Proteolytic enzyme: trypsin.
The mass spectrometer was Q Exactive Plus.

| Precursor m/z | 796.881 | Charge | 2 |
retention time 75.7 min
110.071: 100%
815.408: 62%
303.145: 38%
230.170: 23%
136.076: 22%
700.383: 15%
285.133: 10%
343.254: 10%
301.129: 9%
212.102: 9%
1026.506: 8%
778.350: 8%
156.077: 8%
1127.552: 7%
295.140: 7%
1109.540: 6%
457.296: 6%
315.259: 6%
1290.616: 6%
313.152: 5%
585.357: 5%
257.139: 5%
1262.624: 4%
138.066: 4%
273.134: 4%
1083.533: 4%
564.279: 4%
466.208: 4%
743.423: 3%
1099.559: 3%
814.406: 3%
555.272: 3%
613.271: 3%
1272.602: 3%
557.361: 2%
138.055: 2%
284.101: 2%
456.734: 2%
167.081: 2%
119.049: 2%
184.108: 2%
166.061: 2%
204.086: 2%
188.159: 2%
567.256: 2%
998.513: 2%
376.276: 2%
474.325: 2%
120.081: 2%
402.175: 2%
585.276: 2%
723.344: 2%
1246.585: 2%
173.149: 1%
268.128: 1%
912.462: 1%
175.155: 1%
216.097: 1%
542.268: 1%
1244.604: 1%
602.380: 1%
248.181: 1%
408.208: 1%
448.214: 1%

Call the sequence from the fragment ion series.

The precursor, m/z 796.881 with charge state 2+, has neutral mass 1591.747 Da.

y ions in order from the C-terminus, measured from water plus a proton (19.018):
y2 303.145: +284.127 = a gap that may be F + H (this step gives no order)
y3 466.208: +163.063 = Y
y4 567.256: +101.048 = T
y6 778.350: +211.094 = a gap that may be N + P (this step gives no order)
From the final y ion to the whole peptide (MH+): 814.40 = a gap that this step does not resolve

With a proton (1.007) as the starting point, the b ladder from the N-terminus reads:
b1 343.254: +342.247 = L/I with the terminal +229.16
b2 457.296: +114.042 = N
b3 585.357: +128.061 = Q
b4 700.383: +115.026 = D
b5 815.408: +115.025 = D
b6 912.462: +97.054 = P
b7 1026.506: +114.044 = N
b8 1127.552: +101.046 = T
b9 1290.616: +163.064 = Y
The whole peptide (MH+ - H2O) lies 284.13 above the last b ion, matching a gap that may be F + H (this step gives no order)

What the steps support is [+229.1629]-LNQDDPNTY[284.127]; they leave the rest open. I and L are not distinguished.

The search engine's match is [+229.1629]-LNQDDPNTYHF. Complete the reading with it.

- HF: calculated 284.127, observed 284.127
Peptide mass: 1591.747 Da (calculated).

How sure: confident
Annotation:
m/z 110.071: imm(H)
m/z 120.081: imm(F)
m/z 136.076: imm(Y)
m/z 184.108: PN-CO internal
m/z 212.102: PN internal
m/z 216.097: NT internal
m/z 230.170: cleaved tag
m/z 273.134: YH-CO internal
m/z 285.133: y2-H2O+
m/z 295.140: PNT-H2O internal
m/z 301.129: YH internal
m/z 303.145: y2+
m/z 313.152: PNT internal
m/z 315.259: a1+
m/z 343.254: b1+
m/z 402.175: TYH internal
m/z 457.296: b2+
m/z 466.208: y3+
m/z 557.361: a3+
m/z 567.256: y4+
m/z 585.357: b3+
m/z 613.271: PNTYH internal
m/z 700.383: b4+
m/z 778.350: y6+
m/z 815.408: b5+
m/z 912.462: b6+
m/z 998.513: a7+
m/z 1026.506: b7+
m/z 1099.559: a8+
m/z 1109.540: b8-H2O+
m/z 1127.552: b8+
m/z 1262.624: a9+
m/z 1272.602: b9-H2O+
m/z 1290.616: b9+